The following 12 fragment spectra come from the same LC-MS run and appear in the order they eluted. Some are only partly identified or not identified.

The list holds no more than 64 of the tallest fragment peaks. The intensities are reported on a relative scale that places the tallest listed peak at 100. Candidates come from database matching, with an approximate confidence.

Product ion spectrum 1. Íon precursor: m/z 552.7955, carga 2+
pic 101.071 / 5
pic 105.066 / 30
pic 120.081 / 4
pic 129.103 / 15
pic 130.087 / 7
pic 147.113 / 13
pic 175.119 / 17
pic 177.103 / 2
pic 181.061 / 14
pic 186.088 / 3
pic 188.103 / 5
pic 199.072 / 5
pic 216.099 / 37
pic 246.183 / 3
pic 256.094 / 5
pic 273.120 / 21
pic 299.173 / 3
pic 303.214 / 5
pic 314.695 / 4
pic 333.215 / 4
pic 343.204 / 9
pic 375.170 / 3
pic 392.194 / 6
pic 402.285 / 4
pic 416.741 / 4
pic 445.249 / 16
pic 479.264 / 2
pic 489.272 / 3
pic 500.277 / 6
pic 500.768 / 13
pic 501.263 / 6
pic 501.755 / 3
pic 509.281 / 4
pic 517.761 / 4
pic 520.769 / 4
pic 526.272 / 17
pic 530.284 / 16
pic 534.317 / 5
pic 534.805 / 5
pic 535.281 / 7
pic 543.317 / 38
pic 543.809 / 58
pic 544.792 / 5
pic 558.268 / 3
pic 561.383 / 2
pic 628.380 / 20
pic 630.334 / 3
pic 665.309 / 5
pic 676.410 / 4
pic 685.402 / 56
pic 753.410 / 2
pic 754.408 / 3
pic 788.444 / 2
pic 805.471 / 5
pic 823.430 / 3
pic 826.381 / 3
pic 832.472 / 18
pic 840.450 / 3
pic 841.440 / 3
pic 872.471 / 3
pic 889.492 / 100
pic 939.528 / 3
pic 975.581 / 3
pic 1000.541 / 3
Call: SQGFGPEVKR
Estimated confidence: very strong
Chemical formula: C48H77N15O15; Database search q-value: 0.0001; Order taken from the database: P6-E7
What each peak is:
101.07  immonium Q
120.08  immonium F
175.12  y1
186.09  internal QG
188.10  a2
199.07  b2-NH3
216.10  b2
256.09  b3-NH3
273.12  b3
303.21  y2
314.70  y5^2
343.20  y6^2
402.29  y3
416.74  y7^2
445.25  y8^2
500.28  y9-H2O^2
500.77  y9-NH3^2
509.28  y9^2
628.38  y5
685.40  y6
832.47  y7
872.47  y8-NH3
889.49  y8

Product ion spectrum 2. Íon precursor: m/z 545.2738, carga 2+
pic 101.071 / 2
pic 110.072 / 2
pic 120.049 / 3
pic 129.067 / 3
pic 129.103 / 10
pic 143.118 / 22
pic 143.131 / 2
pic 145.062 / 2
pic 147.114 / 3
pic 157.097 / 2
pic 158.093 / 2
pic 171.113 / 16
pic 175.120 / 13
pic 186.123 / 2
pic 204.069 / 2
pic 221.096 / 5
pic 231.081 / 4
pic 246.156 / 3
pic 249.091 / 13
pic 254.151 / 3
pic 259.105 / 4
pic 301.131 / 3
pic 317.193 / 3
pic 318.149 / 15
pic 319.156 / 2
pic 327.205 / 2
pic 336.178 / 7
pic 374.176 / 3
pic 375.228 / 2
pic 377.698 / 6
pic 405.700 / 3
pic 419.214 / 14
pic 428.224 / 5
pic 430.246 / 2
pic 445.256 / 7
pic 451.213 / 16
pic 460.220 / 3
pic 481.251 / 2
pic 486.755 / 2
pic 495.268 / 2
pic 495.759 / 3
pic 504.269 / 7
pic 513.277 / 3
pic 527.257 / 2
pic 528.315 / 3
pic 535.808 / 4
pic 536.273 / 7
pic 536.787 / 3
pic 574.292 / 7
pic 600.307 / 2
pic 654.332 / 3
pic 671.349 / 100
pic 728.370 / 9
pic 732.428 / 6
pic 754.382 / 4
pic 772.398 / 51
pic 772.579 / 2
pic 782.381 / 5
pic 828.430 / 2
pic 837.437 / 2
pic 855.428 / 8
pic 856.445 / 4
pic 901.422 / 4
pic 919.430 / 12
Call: GLM[Oxidation]TPEQAAR
Estimated confidence: very strong
Chemical formula: C44H76N14O16S; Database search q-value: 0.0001; Order taken from the database: G1-L2
What each peak is:
101.07  immonium Q
143.12  a2
158.09  y1-NH3
171.11  b2
175.12  y1
221.10  internal M[Oxidation]T-CO
231.08  internal M[Oxidation]T-H2O
246.16  y2
249.09  internal M[Oxidation]T
254.15  b3-CH4SO
317.19  y3
318.15  b3
336.18  y6^2
377.70  y7-H2O^2
428.22  y4-NH3
445.26  y4
451.21  y8-H2O^2
460.22  y8^2
513.28  parent-CH4SO^2
536.27  parent-H2O^2
574.29  y5
671.35  y6
754.38  y7-H2O
772.40  y7
855.43  y8-CH4SO
901.42  y8-H2O
919.43  y8

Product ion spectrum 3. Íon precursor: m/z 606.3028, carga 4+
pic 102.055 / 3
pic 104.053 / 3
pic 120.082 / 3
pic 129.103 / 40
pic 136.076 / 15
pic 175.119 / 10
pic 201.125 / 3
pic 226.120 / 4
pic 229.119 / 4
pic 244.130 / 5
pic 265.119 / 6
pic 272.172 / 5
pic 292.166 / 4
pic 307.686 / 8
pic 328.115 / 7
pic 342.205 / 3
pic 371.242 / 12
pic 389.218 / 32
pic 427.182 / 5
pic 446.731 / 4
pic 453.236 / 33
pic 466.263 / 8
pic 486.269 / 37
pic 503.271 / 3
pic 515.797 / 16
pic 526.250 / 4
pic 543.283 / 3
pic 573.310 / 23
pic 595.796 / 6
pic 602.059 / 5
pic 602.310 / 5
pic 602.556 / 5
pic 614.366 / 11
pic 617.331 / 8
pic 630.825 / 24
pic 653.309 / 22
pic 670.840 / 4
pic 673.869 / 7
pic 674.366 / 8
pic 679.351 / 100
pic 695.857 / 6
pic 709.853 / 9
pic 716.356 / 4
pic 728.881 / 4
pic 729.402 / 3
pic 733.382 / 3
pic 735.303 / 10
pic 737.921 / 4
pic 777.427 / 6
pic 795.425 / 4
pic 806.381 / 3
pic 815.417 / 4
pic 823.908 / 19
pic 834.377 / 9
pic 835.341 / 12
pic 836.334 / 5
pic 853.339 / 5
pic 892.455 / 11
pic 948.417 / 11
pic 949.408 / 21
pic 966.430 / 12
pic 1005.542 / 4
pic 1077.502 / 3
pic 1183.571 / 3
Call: EYMDKGELVPDDVVVGMVRDR
Estimated confidence: very strong
Chemical formula: C103H168N28O35S2; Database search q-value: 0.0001; Order taken from the database: E1-E7, G16-D20
What each peak is:
102.06  a1
104.05  immonium M
136.08  immonium Y
175.12  y1
244.13  internal DK
265.12  a2
328.12  internal PDD
342.21  internal ELV
427.18  internal VPDD
453.24  y12^3
466.26  y8^2
515.80  y9^2
526.25  internal PDDVV
573.31  y10^2
630.83  y11^2
670.84  y12-NH3^2
679.35  y12^2
716.36  y6-NH3
728.88  y13^2
733.38  y6
815.42  y7-NH3
835.34  b7-H2O
853.34  b7
948.42  b8-H2O
949.41  b8-NH3
966.43  b8

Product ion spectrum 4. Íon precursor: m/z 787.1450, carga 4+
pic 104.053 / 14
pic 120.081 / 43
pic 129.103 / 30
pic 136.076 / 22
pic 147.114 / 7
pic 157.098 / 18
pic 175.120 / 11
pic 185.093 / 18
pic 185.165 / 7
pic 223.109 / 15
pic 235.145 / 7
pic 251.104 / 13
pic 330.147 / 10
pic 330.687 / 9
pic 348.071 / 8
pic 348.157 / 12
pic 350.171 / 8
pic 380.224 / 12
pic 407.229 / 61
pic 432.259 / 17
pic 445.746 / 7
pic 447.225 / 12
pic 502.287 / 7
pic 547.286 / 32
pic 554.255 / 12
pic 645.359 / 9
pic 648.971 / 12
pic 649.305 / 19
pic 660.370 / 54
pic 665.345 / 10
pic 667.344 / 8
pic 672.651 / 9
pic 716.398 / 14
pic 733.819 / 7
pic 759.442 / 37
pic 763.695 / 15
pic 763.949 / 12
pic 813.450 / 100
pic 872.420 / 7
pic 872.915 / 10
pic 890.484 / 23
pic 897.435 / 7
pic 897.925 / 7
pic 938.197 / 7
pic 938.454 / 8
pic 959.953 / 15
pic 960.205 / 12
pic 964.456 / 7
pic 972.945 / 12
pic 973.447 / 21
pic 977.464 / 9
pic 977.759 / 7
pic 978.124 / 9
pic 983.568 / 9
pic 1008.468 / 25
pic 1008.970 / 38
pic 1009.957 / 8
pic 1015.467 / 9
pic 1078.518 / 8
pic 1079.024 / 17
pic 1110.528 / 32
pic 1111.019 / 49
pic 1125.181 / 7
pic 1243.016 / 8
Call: FKTM[Oxidation]QGYHVLHPMGWDAFGLPAENAAIK
Estimated confidence: weak
Runners-up: FKTMQGYHVLHPM[Oxidation]GWDAFGLPAENAAIK, weak
Same sequence; the site is what is uncertain.
What each peak is (best match):
104.05  immonium M
120.08  immonium F
129.10  y1-H2O
136.08  immonium Y
147.11  y1
407.23  y8^2
645.36  y6
648.97  b16^3
649.31  b16^3+i
672.65  b17^3
716.40  y7
813.45  y8
972.95  b16^2
973.45  b16^2+i
983.57  y10
1008.47  b17^2
1008.97  b17^2+i
1110.53  b19^2

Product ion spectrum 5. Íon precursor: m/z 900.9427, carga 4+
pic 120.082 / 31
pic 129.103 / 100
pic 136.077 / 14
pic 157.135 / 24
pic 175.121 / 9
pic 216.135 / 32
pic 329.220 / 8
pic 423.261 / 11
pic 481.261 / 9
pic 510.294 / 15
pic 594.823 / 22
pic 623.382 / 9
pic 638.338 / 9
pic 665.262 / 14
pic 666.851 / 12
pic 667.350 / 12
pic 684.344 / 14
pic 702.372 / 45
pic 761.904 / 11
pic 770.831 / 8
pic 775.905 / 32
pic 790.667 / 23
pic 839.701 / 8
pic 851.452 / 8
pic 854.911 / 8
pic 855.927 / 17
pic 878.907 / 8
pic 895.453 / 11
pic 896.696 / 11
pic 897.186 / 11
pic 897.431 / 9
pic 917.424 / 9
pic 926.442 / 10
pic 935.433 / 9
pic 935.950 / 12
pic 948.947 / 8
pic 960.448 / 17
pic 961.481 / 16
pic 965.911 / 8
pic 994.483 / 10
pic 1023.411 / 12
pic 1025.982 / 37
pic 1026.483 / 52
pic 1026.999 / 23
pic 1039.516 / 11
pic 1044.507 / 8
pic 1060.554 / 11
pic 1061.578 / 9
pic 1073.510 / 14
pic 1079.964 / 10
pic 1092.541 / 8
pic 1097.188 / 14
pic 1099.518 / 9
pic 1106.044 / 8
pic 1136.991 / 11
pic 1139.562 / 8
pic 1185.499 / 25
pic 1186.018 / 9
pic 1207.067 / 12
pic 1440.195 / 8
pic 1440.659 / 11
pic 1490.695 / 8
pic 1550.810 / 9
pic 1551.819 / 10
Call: ALKAYREEVQSGAFPGPEHGFDM[Oxidation]SEEVLSKLY
Estimated confidence: strong
Chemical formula: C161H242N40O52S; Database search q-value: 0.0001; Order taken from the database: A1-L2, K3-E8, V9-Q10, P15-G16, P17-E25, K30-Y32
What each peak is:
120.08  immonium F
136.08  immonium Y
157.14  a2
329.22  internal LSK
423.26  y3
481.26  b8^2
510.29  y4
594.82  b10^2
623.38  y5
638.34  b11^2
666.85  b12^2
667.35  b12^2+i
702.37  b13^2
775.91  b14^2
854.91  y30^4
896.70  parent-NH3^4
917.42  b25^3
948.95  y16^2
960.45  b26^3
1025.98  y18^2
1026.48  y18^2+i
1099.52  y19^2
1139.56  y30^3
1207.07  y22^2
1440.66  y26-H2O^2
1550.81  b14
1551.82  b14+i

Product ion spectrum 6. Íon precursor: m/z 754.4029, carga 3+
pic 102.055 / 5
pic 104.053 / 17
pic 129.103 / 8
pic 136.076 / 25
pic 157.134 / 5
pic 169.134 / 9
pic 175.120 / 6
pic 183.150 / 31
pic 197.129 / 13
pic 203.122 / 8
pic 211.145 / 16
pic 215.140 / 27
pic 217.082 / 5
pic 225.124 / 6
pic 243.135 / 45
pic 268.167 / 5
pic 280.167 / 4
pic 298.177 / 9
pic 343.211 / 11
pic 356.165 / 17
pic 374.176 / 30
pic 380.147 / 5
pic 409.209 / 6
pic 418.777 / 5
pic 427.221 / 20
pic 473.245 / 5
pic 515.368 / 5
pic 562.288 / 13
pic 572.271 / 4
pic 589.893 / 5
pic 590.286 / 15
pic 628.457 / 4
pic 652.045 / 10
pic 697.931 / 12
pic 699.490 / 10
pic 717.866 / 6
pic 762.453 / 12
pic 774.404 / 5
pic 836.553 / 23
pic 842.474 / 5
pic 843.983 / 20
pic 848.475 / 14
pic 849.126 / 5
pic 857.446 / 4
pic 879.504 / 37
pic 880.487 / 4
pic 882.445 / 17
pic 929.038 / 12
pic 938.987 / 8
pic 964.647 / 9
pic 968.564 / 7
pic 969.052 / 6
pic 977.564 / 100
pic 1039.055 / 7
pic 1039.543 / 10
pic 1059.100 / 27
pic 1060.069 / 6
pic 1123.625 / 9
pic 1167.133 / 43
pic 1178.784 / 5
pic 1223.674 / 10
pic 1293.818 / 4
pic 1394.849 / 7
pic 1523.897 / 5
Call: ALSLLSELAYGTPPSFRDPAR
Estimated confidence: strong
Chemical formula: C102H161N27O31; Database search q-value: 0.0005; Order taken from the database: A1-L2, S3-L4, S6-E7, A9-P13, P14-D18, P19-A20
What each peak is:
102.06  immonium E
136.08  immonium Y
157.13  a2
175.12  y1
343.21  y3
473.25  y8^2
717.87  y13^2
774.40  y14^2
882.45  y16^2
938.99  y17^2
1039.06  y19^2

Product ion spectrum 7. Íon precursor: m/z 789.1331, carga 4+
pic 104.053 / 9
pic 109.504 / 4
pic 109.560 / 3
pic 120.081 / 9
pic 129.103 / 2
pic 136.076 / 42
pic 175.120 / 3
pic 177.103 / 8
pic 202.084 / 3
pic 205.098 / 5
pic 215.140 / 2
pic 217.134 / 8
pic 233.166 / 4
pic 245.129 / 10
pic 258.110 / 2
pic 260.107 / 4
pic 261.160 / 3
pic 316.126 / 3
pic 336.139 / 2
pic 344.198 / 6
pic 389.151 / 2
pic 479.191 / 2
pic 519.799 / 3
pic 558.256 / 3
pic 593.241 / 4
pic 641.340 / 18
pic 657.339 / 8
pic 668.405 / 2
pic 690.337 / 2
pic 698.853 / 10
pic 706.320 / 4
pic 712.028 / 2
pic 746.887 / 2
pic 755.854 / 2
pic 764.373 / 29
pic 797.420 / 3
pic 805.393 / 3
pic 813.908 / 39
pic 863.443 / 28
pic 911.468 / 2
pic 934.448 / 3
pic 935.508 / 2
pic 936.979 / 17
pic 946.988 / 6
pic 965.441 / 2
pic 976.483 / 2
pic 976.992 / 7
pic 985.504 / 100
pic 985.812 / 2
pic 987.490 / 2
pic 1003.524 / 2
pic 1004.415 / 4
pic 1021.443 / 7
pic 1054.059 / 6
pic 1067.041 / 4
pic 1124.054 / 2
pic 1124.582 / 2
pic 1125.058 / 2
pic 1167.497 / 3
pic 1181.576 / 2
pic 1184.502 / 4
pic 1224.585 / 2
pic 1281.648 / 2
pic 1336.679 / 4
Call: GFMQELSNNYPFVVMDNEAGLEHLSRR
Estimated confidence: very strong
Chemical formula: C137H209N39O43S2; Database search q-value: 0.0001; Order taken from the database: G1-F2, Q4-E5, S7-N8, N17-E18, A19-E22, H23-R26
What each peak is:
104.05  immonium M
120.08  immonium F
136.08  immonium Y
175.12  y1
177.10  a2
202.08  internal SN
205.10  b2
217.13  internal PF-CO
245.13  internal PF
258.11  internal QE
260.11  internal MQ
316.13  internal SNN
336.14  b3
344.20  internal PFV
389.15  internal MQE
479.19  internal SNNY
519.80  y9^2
593.24  b5
641.34  y11^2
657.34  y17^3
668.41  y5
690.34  y12-NH3^2
698.85  y12^2
706.32  b6
755.85  y13-NH3^2
764.37  y13^2
805.39  y14-NH3^2
813.91  y14^2
863.44  y15^2
936.98  y16^2
976.99  y17-NH3^2
985.50  y17^2
1004.42  b9-NH3
1021.44  b9
1067.04  y18^2
1124.05  y19^2
1167.50  b10-NH3
1184.50  b10
1224.59  y21^2

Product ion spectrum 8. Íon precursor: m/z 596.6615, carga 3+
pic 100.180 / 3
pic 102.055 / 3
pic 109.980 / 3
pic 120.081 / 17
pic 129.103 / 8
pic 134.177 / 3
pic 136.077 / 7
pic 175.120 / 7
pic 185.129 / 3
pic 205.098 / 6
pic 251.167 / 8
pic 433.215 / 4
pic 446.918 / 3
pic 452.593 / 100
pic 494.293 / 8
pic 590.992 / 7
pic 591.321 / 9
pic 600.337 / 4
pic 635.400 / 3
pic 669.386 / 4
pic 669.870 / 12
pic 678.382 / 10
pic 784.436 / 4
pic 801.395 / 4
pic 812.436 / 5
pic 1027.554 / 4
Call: FGLDPRDILMELGRR
Estimated confidence: strong
Chemical formula: C78H130N24O22S; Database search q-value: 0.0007; Order taken from the database: F1-G2, L3-D4, P5-D7, M10-E11, L12-R14
What each peak is:
102.06  immonium E
120.08  immonium F
175.12  y1
205.10  b2
251.17  y4^2
433.22  b4
494.29  y8^2
590.99  parent-NH3^3
591.32  parent-NH3^3+i
669.39  y11-H2O^2
669.87  y11-NH3^2
678.38  y11^2
801.40  b7
812.44  y14-NH3^2
1027.55  b9

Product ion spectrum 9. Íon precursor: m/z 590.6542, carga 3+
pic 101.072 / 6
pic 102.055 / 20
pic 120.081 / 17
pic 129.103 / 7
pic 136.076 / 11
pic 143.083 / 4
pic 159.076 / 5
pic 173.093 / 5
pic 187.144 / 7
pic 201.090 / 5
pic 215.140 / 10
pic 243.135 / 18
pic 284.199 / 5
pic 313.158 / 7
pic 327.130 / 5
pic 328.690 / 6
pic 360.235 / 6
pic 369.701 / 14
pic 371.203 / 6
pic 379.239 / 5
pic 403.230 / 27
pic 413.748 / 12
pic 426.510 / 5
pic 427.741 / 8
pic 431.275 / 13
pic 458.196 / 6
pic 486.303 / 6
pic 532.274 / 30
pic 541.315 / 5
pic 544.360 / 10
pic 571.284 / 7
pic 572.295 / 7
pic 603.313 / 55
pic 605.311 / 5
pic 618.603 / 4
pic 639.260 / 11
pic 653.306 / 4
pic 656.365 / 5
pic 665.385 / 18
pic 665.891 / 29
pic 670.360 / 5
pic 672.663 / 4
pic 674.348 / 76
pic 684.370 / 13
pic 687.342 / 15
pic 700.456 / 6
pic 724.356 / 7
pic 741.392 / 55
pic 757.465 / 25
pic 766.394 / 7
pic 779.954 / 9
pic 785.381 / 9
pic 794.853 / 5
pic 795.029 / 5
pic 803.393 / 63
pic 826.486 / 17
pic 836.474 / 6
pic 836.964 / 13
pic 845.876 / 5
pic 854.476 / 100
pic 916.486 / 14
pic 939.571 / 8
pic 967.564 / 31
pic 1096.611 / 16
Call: EWLQALLEAELADIR
Estimated confidence: weak
What each peak is:
101.07  immonium Q
102.06  a1
403.23  y3
724.36  b6-NH3
741.39  b6
826.49  a7
836.47  b7-H2O
854.48  b7
916.49  y8

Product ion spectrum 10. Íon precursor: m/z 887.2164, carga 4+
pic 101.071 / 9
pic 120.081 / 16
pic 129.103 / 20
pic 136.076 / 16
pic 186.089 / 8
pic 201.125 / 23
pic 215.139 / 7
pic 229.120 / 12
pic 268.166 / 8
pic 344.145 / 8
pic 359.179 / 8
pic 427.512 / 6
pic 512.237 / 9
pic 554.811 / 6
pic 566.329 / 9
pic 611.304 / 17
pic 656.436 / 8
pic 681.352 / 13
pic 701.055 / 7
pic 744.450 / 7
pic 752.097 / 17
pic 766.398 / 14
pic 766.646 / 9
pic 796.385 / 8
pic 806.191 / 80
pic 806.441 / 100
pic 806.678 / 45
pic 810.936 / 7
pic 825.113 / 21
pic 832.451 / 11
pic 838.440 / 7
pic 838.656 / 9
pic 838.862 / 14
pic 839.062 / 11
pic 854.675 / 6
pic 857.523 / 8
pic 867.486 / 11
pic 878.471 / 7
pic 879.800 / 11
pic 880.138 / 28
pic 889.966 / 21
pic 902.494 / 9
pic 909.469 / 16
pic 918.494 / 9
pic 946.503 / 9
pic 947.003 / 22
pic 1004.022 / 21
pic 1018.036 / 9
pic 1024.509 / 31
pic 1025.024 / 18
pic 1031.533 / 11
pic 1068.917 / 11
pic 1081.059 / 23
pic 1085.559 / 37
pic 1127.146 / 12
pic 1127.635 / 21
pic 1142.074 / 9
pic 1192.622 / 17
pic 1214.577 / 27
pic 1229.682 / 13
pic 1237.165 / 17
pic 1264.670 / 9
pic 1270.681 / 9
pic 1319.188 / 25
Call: DIDPAVGQLPGVTLYDIDDLQQVVDHNLAQRK
Estimated confidence: strong
Chemical formula: C155H249N43O52; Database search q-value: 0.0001; Order taken from the database: D1-I2, P4-A5, G7-Q8, G11-V12, D19-K32
What each peak is:
101.07  immonium Q
129.10  y1-H2O
136.08  immonium Y
201.13  a2
229.12  b2
268.17  internal PAV
344.15  b3
512.24  b5
566.33  internal PAVGQL
611.30  b6
796.39  b8
832.45  y14^2
879.80  y23^3
880.14  y23^3+i
889.97  y15^2
909.47  b9
946.50  y16^2
1004.02  y17^2
1085.56  y18^2
1142.07  y19^2
1192.62  y20^2
1270.68  y22^2
1319.19  y23^2

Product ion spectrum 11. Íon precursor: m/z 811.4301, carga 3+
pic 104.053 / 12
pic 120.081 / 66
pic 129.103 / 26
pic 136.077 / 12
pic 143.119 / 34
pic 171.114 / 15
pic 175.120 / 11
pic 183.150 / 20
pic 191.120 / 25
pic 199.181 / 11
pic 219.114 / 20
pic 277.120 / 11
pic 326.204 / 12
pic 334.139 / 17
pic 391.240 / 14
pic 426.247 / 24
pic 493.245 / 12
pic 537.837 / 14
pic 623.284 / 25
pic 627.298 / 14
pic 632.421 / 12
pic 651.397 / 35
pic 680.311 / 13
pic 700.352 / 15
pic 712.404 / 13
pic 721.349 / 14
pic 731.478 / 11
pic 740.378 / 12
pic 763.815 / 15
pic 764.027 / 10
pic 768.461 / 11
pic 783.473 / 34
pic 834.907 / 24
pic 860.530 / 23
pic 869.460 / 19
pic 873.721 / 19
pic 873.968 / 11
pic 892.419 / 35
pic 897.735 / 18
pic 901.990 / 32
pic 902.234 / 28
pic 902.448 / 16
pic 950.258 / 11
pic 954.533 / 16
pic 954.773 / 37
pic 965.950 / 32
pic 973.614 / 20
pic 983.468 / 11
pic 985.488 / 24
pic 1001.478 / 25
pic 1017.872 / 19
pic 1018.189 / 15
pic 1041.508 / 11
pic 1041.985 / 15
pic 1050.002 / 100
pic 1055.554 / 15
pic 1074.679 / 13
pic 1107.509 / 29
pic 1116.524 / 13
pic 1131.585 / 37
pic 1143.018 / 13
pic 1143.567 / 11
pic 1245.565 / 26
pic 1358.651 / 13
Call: AVGGEDRQTAMELTIEVLKMLK
Estimated confidence: strong
Chemical formula: C104H182N28O34S2; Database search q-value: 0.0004; Order taken from the database: A1-V2, G3-A10, L18-K19, M20-K22
What each peak is:
104.05  immonium M
129.10  y1-H2O
143.12  a2
171.11  b2
391.24  y3
493.25  b10^2
537.84  y9^2
623.28  b12^2
632.42  y5
721.35  b14-H2O^2
731.48  y6
860.53  y7
892.42  b17-NH3^2
973.61  y8
985.49  b10
1074.68  y9
1116.52  b11
1131.59  y20^2
1245.57  b12
1358.65  b13

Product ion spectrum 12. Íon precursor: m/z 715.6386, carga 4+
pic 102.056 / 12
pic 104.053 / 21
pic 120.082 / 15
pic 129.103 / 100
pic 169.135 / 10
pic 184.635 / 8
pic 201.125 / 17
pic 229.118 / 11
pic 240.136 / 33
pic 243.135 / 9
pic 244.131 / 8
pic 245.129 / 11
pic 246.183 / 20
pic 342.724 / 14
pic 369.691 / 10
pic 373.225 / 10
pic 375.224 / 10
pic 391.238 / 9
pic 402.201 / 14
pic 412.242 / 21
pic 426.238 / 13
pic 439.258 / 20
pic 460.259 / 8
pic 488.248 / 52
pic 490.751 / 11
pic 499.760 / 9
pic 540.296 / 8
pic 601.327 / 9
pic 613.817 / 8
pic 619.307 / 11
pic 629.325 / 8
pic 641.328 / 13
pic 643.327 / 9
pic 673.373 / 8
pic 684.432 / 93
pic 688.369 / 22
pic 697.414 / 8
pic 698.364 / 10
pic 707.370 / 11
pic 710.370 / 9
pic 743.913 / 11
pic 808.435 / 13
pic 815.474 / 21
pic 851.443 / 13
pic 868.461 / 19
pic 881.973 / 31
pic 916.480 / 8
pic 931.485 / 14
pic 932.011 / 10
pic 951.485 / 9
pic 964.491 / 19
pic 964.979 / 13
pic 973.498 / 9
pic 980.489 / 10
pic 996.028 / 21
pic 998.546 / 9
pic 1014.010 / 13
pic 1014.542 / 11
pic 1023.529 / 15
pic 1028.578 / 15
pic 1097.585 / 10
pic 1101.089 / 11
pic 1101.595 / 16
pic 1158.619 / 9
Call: EKTGKDPLEVFEQAMKNVMPVLEVK
Estimated confidence: strong
Chemical formula: C127H211N31O39S2; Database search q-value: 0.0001; Order taken from the database: E1-K5, P7-L8, Q13-K16, P20-L22, V24-K25
What each peak is:
102.06  a1
104.05  immonium M
120.08  immonium F
129.10  y1-H2O
201.13  internal EV-CO
229.12  internal EV
240.14  b2-H2O
243.14  internal LE
244.13  internal KD
246.18  y2
342.72  y6^2
369.69  b7-H2O^2
375.22  y3
402.20  internal TGKD
426.24  b8-H2O^2
439.26  internal PLEV
490.75  b9-H2O^2
499.76  b9^2
540.30  b10-H2O^2
613.82  b11-H2O^2
641.33  b6-H2O
684.43  y6
743.91  y13^2
808.44  y14^2
815.47  y7
881.97  y15^2
916.48  b16^2
931.49  y16^2
964.49  b17-H2O^2
964.98  b17-NH3^2
973.50  b17^2
980.49  b9-H2O
996.03  y17^2
1014.01  b18-H2O^2
1028.58  y9
1097.59  b10
1101.09  y19^2
1101.60  y19^2+i
1158.62  y20^2

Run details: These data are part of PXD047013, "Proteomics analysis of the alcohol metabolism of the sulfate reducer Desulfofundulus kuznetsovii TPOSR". Species sampled: Desulfofundulus sp. TPOSR. Digested with trypsin. Instrument = Orbitrap Exploris 480; fragmentation = HCD.